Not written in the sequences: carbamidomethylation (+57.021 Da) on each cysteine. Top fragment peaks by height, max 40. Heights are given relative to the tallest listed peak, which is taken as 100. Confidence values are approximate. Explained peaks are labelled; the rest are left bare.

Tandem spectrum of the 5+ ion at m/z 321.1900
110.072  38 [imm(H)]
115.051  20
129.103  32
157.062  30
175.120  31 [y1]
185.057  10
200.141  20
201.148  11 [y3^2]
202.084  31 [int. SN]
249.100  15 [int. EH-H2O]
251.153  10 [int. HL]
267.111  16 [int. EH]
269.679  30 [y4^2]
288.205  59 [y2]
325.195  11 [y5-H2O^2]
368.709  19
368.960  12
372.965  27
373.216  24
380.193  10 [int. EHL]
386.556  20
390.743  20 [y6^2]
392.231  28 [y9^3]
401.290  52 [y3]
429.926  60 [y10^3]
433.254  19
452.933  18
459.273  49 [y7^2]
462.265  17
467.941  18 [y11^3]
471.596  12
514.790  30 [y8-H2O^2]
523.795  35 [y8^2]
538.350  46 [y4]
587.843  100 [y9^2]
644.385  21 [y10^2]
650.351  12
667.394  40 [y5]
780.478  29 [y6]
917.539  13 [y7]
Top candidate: ISNIKEHLEHLLR - 99%
Modifications: none; Molecular formula: C71H120N22O20; Precursor error: +5.4 ppm; Intensity explained: 73%; Bonds covered: 11 of 12; Order taken from the database: I1-S2

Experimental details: The specimen is from Homo sapiens. The peptides result from digestion with trypsin. MS/MS fragmentation: HCD.